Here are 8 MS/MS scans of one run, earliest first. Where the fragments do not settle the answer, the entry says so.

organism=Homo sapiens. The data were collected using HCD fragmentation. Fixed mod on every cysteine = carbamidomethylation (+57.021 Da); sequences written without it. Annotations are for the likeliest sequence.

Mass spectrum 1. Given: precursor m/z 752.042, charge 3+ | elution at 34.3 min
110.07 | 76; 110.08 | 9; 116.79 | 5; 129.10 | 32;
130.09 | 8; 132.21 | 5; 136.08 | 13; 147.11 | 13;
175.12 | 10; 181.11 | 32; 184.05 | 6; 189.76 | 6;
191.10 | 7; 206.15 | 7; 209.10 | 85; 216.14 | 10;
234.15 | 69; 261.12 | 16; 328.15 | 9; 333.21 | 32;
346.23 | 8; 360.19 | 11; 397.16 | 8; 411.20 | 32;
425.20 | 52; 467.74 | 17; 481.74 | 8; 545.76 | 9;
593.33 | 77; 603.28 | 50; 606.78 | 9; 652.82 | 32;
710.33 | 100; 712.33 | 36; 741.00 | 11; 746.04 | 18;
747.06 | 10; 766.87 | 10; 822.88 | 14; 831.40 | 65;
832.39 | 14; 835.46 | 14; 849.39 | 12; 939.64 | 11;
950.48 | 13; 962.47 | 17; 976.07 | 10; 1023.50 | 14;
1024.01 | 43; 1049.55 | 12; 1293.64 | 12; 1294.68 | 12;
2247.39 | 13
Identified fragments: {"y(1)+ +K": 147.11, "y(2)+ +S": 234.15, "y(3)+ +V": 333.21, "y(5)+ +PY": 593.33, "y(7)+ +IE": 835.46, "y(8)+ +D": 950.48, "y(9)+ +V": 1049.55, "y(17)++": 1023.50, "b(2)+ +HA": 209.10, "b(6)+": 712.33, "b(7)+ +H": 849.39, "b(7)++": 425.20, "b(8)+ +L": 962.47, "b(8)++": 481.74, "b(9)++ +Q": 545.76, "b(10)++ +D": 603.28, "b(11)++ +V": 652.82, "b(12)++ +D": 710.33, "b(13)++ +I": 766.87, "b(14)++ +E": 831.40, "y(1)-H2O+": 129.10, "y(1)-NH3+": 130.09, "y(2)-H2O+": 216.14, "b(3)-H2O+": 328.15, "b(14)-NH3++": 822.88, "a(2)+": 181.11, "parent-H2O+++": 746.04, "int(PY)": 261.12, "immonium H": 110.07, "immonium Y": 136.08}
Call: HAHTHQHLQDVDIEPYVSK
ID confidence: 0.99
Other candidates: n/a
Elemental formula: C99H148N30O31 | Residues whose order the peaks leave open: H1-A2, H3-Q6, P15-Y16

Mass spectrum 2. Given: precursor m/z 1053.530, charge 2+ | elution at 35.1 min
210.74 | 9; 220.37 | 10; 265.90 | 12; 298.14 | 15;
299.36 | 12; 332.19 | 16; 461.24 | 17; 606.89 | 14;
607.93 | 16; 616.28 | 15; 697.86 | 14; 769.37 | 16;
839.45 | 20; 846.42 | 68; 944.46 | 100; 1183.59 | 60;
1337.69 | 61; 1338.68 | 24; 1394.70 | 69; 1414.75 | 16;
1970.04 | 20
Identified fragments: {"y(3)+ +GQK": 332.19, "y(4)+ +E": 461.24, "y(9)+": 944.46, "y(12)+ +PAA": 1183.59, "y(14)+ +PG": 1337.69, "y(15)+ +G": 1394.70, "y(15)++": 697.86, "y(18)++ +PAE": 846.42, "b(8)+": 769.37, "int(PAE)": 298.14}
Call: VLDSPAEGPGPAAPASEVEGQK
ID confidence: 0.90
Other candidates: n/a
Elemental formula: C90H144N24O34 | Residues whose order the peaks leave open: V1-S4, P5-E7, P9-G10, P11-A13, P14-V18, G20-K22

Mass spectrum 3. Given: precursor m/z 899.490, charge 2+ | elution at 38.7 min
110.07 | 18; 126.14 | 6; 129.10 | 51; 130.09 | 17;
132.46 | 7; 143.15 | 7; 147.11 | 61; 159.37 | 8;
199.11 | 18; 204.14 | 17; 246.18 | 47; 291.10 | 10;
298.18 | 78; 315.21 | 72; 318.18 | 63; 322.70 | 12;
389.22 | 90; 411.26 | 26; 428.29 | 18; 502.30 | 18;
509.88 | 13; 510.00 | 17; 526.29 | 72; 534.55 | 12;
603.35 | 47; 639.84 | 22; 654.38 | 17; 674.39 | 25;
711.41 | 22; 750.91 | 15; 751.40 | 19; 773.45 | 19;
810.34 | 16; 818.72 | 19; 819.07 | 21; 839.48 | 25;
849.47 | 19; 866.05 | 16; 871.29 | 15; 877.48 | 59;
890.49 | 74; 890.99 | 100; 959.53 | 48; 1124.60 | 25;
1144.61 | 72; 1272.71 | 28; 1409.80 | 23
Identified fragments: {"y(1)+ +K": 147.11, "y(2)+ +G": 204.14, "y(3)+ +N": 318.18, "y(4)+ +A": 389.22, "y(5)+ +I": 502.30, "y(6)+ +T": 603.35, "y(7)+ +A": 674.39, "y(8)+ +V": 773.45, "y(10)+ +GE": 959.53, "y(12)+ +GQ": 1144.61, "y(13)+ +K": 1272.71, "y(15)++ +LD": 750.91, "b(2)+ +TP": 199.11, "b(3)+ +V": 298.18, "b(4)+ +L": 411.26, "b(5)+ +D": 526.29, "b(6)+ +K": 654.38, "b(7)+ +G": 711.41, "b(8)+ +Q": 839.48, "b(11)+ +GEV": 1124.60, "b(14)+ +ATI": 1409.80, "y(1)-H2O+": 129.10, "y(1)-NH3+": 130.09, "b(13)-H2O++": 639.84, "parent-H2O++": 890.49, "parent-NH3++": 890.99}
Call: TPVLDKGQGEVATIANGK
ID confidence: 0.99
Other candidates: n/a
Elemental formula: C77H132N22O27 | Residues whose order the peaks leave open: T1-P2, G9-E10

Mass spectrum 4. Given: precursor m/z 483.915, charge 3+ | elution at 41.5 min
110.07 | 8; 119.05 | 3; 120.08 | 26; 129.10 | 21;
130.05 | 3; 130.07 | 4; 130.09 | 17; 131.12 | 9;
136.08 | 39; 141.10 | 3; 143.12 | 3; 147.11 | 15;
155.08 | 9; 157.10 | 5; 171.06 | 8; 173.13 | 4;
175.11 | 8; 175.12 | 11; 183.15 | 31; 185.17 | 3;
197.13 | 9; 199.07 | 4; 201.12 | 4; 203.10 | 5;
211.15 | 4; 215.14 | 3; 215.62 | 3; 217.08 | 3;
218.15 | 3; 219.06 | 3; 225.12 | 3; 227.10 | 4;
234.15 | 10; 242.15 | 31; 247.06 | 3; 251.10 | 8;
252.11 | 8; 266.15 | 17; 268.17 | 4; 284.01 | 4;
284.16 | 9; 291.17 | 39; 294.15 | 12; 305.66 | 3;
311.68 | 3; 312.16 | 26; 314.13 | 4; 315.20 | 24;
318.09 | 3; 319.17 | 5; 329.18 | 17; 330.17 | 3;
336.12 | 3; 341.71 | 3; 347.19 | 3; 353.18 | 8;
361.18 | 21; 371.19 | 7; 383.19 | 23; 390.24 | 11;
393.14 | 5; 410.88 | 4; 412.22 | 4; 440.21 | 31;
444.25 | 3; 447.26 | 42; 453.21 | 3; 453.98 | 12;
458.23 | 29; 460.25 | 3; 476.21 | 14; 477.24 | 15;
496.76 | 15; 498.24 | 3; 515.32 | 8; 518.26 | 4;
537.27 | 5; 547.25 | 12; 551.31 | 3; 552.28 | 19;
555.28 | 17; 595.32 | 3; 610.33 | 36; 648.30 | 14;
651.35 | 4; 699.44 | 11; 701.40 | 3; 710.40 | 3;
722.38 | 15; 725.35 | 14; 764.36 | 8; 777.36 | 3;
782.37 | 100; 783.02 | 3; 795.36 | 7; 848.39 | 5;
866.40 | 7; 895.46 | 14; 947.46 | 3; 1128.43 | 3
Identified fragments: {"y(1)+ +K": 147.11, "y(2)+ +S": 234.15, "y(3)+ +G": 291.17, "y(4)+ +V": 390.24, "y(5)+ +G": 447.26, "y(6)+ +Y": 610.33, "y(6)++": 305.66, "y(7)+ +D": 725.35, "y(8)+ +G": 782.37, "y(9)+ +L": 895.46, "y(10)++ +P": 496.76, "b(2)+ +ES": 217.08, "b(3)+ +L": 330.17, "b(4)+ +Q": 458.23, "b(5)+ +P": 555.28, "y(1)-H2O+": 129.10, "y(1)-NH3+": 130.09, "y(5)-NH3++": 215.62, "y(8)-H2O+": 764.36, "b(2)-H2O+": 199.07, "b(3)-H2O+": 312.16, "b(4)-H2O+": 440.21, "b(5)-H2O+": 537.27, "int(GV)": 157.10, "int(SL-CO)": 173.13, "int(PL-CO)": 183.15, "int(SL)": 201.12, "int(PL)": 211.15, "int(LQ)": 242.15, "int(PLG)": 268.17, "int(SLQ)": 329.18, "int(GDY)": 336.12, "int(PLGD)": 383.19, "int(GDYG)": 393.14, "immonium Y": 136.08}
Call: ESLQPLGDYGVGSK
ID confidence: 0.99
Other candidates: n/a
Elemental formula: C63H100N16O23 | Residues whose order the peaks leave open: E1-S2

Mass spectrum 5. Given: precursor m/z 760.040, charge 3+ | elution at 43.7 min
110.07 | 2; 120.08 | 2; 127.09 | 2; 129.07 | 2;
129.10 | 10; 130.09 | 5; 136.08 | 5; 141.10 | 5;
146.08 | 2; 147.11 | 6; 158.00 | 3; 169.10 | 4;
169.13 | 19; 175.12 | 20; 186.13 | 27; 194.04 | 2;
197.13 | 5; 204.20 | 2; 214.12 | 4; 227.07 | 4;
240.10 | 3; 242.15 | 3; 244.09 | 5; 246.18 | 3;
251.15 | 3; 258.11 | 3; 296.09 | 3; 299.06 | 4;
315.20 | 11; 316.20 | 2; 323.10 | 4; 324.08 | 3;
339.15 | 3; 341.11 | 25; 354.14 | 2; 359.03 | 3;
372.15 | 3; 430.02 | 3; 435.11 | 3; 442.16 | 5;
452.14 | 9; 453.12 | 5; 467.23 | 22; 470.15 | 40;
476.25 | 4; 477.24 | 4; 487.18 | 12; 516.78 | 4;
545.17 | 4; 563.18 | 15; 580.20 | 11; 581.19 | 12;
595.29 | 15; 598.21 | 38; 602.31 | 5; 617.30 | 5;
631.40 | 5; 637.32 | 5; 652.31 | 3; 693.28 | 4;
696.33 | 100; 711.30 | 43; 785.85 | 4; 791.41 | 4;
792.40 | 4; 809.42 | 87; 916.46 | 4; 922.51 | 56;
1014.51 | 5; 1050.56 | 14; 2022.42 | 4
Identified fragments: {"y(1)+ +R": 175.12, "y(3)+ +YE": 467.23, "y(4)+ +Q": 595.29, "y(5)+ +T": 696.33, "y(6)+ +I": 809.42, "y(7)+ +L": 922.51, "y(8)+ +Q": 1050.56, "y(6)-H2O+": 791.41, "y(6)-NH3+": 792.40, "y(8)-H2O++": 516.78, "int(EQ-H2O)": 240.10, "int(QL)": 242.15, "int(EQ)": 258.11, "immonium Y": 136.08}
Call: ELELLRDDN[+0.9840]EQLITQYER
ID confidence: 0.60
Other candidates: ELELLRDDNEQLITQYER selected as M+1 0.25; anything else 0.15

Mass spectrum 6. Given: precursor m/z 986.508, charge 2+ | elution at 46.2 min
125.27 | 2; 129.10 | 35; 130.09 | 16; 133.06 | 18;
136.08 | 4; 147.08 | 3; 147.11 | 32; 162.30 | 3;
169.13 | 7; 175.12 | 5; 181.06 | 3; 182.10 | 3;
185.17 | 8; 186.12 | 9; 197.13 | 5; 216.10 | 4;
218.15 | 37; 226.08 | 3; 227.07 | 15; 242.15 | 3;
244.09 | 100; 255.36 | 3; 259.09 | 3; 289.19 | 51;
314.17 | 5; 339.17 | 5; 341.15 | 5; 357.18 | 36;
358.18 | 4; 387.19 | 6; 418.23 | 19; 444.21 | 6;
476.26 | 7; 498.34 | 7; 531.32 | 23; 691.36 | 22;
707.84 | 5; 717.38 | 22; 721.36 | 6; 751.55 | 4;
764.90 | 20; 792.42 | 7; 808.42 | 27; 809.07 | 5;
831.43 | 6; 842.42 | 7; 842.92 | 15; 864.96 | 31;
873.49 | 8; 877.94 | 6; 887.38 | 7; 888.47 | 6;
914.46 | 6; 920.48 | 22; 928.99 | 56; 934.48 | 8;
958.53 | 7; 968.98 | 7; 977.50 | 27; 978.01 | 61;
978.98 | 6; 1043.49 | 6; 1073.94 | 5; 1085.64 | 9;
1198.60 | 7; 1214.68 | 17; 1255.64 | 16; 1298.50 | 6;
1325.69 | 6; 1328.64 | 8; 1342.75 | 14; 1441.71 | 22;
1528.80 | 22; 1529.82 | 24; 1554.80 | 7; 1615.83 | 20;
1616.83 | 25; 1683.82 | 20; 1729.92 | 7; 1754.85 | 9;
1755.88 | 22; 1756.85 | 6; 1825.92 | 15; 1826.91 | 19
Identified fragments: {"y(1)+ +K": 147.11, "y(2)+ +A": 218.15, "y(3)+ +A": 289.19, "y(4)+ +E": 418.23, "y(5)+ +L": 531.32, "y(7)+ +GE": 717.38, "y(8)+ +R": 873.49, "y(10)+ +VL": 1085.64, "y(11)+ +E": 1214.68, "y(12)+ +Q": 1342.75, "y(14)+ +GE": 1528.80, "y(14)++": 764.90, "y(15)+ +S": 1615.83, "y(15)++": 808.42, "y(16)++ +L": 864.96, "y(17)++ +Q": 928.99, "b(2)+ +DQ": 244.09, "b(3)+ +L": 357.18, "b(4)+ +S": 444.21, "b(8)+": 887.38, "b(11)+ +VLR": 1255.64, "b(13)+ +GE": 1441.71, "b(13)++": 721.36, "b(14)+ +L": 1554.80, "b(15)+ +E": 1683.82, "b(15)++": 842.42, "b(16)+ +A": 1754.85, "b(16)++": 877.94, "b(17)+ +A": 1825.92, "y(1)-H2O+": 129.10, "y(1)-NH3+": 130.09, "y(12)-NH3+": 1325.69, "y(17)-NH3++": 920.48, "b(2)-H2O+": 226.08, "b(2)-NH3+": 227.07, "b(3)-H2O+": 339.17, "a(2)+": 216.10, "parent-H2O++": 977.50, "parent-NH3++": 978.01, "int(QL)": 242.15, "int(LEA)": 314.17, "int(LSGE)": 387.19, "y(15)+ M+1": 1616.83, "b(17)+ M+1": 1826.91}
Call: DQLSGEQEVLRGELEAAK
ID confidence: 0.99
Other candidates: n/a
Elemental formula: C82H138N24O32 | Residues whose order the peaks leave open: G5-E6, V9-L10, G12-E13

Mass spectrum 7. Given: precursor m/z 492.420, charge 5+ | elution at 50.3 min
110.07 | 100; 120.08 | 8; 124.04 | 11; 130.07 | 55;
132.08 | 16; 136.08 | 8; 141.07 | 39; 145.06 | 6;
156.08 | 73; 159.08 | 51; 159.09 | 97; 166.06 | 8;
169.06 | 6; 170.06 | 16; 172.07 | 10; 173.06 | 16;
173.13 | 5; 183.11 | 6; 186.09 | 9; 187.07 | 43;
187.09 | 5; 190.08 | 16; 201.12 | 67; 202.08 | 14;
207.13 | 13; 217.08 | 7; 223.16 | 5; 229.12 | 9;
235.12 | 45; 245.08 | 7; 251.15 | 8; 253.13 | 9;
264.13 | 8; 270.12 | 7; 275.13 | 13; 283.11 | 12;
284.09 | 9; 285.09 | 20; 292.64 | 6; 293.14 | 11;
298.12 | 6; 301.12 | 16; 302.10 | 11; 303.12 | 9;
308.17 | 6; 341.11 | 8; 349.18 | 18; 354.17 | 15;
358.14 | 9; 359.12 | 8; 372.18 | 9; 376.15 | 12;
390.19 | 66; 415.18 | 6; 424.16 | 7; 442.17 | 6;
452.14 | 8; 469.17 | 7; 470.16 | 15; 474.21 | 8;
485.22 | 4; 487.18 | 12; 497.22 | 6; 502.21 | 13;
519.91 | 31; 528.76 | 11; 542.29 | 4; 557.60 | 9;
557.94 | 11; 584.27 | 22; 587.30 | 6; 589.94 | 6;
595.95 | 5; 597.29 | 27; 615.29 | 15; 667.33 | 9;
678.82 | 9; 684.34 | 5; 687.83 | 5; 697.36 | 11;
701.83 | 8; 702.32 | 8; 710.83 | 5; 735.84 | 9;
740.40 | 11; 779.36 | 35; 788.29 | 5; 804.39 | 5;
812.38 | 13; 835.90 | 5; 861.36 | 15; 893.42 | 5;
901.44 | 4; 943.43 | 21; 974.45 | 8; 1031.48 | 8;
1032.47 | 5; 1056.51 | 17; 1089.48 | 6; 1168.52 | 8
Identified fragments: {"y(1)+ +H": 156.08, "y(2)+ +H": 293.14, "y(3)+ +P": 390.19, "y(4)++ +H": 264.13, "y(5)+ +G": 584.27, "y(5)++": 292.64, "y(6)+ +L": 697.36, "y(6)++": 349.18, "y(7)+ +D": 812.38, "y(8)+ +M": 943.43, "y(9)+ +L": 1056.51, "y(9)++": 528.76, "y(10)++ +H": 597.29, "y(11)++ +Y": 678.82, "y(12)++ +N": 735.84, "y(13)++ +S": 779.36, "y(13)+++": 519.91, "y(14)++ +L": 835.90, "y(14)+++": 557.60, "y(15)++ +D": 893.42, "y(15)+++": 595.95, "b(2)+ +GE": 187.07, "b(3)+ +D": 302.10, "b(4)+ +G": 359.12, "b(5)+ +Q": 487.18, "b(7)+ +WD": 788.29, "y(2)-H2O+": 275.13, "y(3)-H2O+": 372.18, "b(2)-H2O+": 169.06, "b(3)-H2O+": 284.09, "b(4)-H2O+": 341.11, "b(5)-H2O+": 469.17, "b(5)-NH3+": 470.16, "a(2)+": 159.08, "int(DG-CO)": 145.06, "int(DG)": 173.06, "int(LS-CO)": 173.13, "int(LS-H2O)": 183.11, "int(GQ)": 186.09, "int(LS)": 201.12, "int(SN)": 202.08, "int(HP-CO)": 207.13, "int(ED-CO)": 217.08, "int(HL-CO)": 223.16, "int(DL)": 229.12, "int(HP)": 235.12, "int(ED)": 245.08, "int(HL)": 251.15, "int(DGQ)": 301.12, "int(LGH)": 308.17, "int(NYH)": 415.18, "int(HLMD)": 497.22, "int(SNYH)": 502.21, "immonium H": 110.07, "immonium Y": 136.08, "immonium W": 159.09, "y(14)+++ M+1": 557.94}
Call: GEDGQWDLSNYHLMDLGHPHH
ID confidence: 0.99
Other candidates: n/a
Elemental formula: C107H148N32O34S | Residues whose order the peaks leave open: G1-E2

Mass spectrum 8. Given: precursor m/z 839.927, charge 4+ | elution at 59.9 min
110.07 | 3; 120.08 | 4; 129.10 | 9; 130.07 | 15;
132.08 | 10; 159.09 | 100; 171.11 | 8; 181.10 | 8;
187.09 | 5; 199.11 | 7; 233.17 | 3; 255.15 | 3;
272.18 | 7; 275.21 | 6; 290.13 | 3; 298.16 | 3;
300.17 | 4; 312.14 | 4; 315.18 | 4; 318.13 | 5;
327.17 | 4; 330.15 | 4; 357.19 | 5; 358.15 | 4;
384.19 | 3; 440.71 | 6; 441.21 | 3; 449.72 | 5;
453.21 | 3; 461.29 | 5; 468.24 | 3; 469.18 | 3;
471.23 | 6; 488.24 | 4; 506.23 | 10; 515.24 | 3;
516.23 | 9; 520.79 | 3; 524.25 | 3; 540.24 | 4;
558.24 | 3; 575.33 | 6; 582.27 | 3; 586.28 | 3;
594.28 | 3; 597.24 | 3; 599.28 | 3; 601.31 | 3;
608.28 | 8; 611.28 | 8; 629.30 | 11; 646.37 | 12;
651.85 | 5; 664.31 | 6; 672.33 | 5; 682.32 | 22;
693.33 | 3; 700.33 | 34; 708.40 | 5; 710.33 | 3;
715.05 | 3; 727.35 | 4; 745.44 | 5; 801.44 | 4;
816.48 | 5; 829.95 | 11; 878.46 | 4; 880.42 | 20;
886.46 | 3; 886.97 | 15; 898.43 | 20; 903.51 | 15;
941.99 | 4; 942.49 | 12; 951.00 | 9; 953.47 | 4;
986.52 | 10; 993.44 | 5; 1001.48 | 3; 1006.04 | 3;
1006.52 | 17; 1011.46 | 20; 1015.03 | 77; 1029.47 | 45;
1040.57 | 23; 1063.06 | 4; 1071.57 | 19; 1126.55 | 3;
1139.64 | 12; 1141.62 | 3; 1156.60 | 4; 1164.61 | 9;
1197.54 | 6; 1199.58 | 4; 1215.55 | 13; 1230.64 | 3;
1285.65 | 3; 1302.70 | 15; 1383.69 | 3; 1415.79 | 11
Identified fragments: {"y(2)+ +KK": 275.21, "y(3)+ +W": 461.29, "y(4)+ +N": 575.33, "y(5)+ +A": 646.37, "y(6)+ +V": 745.44, "y(7)+ +A": 816.48, "y(8)+ +S": 903.51, "y(9)+ +H": 1040.57, "y(9)++": 520.79, "y(10)+ +V": 1139.64, "y(11)+ +Y": 1302.70, "y(11)++": 651.85, "y(12)+ +L": 1415.79, "y(12)++": 708.40, "y(13)++ +W": 801.44, "y(14)++ +G": 829.95, "y(15)++ +N": 886.97, "y(16)++ +Q": 951.00, "y(17)++ +A": 986.52, "y(18)++ +G": 1015.03, "y(19)++ +L": 1071.57, "y(20)++ +W": 1164.61, "y(23)+++ +PTM": 886.46, "b(2)+ +PT": 199.11, "b(4)+ +GA": 327.17, "b(5)+ +G": 384.19, "b(8)+ +SSA": 629.30, "b(9)+ +A": 700.33, "b(11)+ +PT": 898.43, "b(12)+ +M": 1029.47, "b(13)+ +W": 1215.55, "y(1)-H2O+": 129.10, "y(15)-NH3++": 878.46, "y(16)-H2O++": 941.99, "y(16)-NH3++": 942.49, "y(18)-NH3++": 1006.52, "y(19)-NH3++": 1063.06, "b(2)-H2O+": 181.10, "b(6)-H2O+": 453.21, "b(7)-H2O+": 540.24, "b(8)-H2O+": 611.28, "b(9)-H2O+": 682.32, "b(11)-H2O+": 880.42, "b(12)-H2O+": 1011.46, "b(13)-H2O+": 1197.54, "a(2)+": 171.11, "a(9)+": 672.33, "a(12)+": 1001.48, "int(WL-CO)": 272.18, "int(MW-CO)": 290.13, "int(WL)": 300.17, "int(PTM-H2O)": 312.14, "int(WK)": 315.18, "int(MW)": 318.13, "int(PTM)": 330.15, "int(WLG)": 357.19, "int(NGW)": 358.15, "int(MWLG)": 488.24, "int(PTMW)": 516.23, "immonium H": 110.07, "immonium W": 159.09}
Call: PTGAGSSAAPTMWLGAQNGWLYVHSAVANWKK
ID confidence: 0.99
Other candidates: n/a
Elemental formula: C153H226N42O42S | Residues whose order the peaks leave open: P1-T2, G3-A4, S6-A8, P10-T11